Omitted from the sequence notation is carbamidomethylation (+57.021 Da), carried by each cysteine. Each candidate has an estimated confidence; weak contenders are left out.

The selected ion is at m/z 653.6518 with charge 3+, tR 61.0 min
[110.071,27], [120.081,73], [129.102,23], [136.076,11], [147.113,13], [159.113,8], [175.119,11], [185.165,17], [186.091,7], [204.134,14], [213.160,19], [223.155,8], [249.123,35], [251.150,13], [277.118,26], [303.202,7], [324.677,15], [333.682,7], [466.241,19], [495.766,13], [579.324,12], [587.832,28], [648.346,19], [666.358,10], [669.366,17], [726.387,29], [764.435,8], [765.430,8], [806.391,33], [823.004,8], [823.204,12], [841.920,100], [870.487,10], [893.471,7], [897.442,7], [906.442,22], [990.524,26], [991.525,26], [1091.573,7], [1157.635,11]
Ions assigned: 175.119 y(1) +R, 587.832 y(9)^2, 669.366 y(10)^2 +Y, 726.387 y(11)^2 +N, 841.920 y(13)^2 +AC, 906.442 y(14)^2 +E, 277.118 b(2) +FE, 1157.635 y(9)-NH3, 579.324 y(9)-NH3^2, 897.442 y(14)-H2O^2, 249.123 a(2), 120.081 imm(F), 136.076 imm(Y)
Best match: FEACNYPLELYERVR
Assignment confidence: high
Molecular formula: C88H131N23O26S; Calculated mass: 1957.9356 Da; Matched intensity: 50%; Bond coverage: 6 of 14; Precursor neutral mass: 1957.934 Da; Order not shown by the fragments: A3-C4, P7-V14

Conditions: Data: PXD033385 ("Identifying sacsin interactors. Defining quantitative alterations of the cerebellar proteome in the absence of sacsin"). Species listed for the study: Homo sapiens and Mus musculus. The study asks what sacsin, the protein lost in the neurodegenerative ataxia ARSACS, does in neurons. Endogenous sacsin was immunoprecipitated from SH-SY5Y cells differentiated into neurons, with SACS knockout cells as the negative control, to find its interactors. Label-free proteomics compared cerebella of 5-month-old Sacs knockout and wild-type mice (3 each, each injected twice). The sample: strain: C57BL/6; material: cerebellum; genotype: Sacs knockout; extract: whole tissue lysate (8 M urea); method: Orbitrap Exploris 480. For digestion, trypsin was used. Fragmentation was carried out by HCD.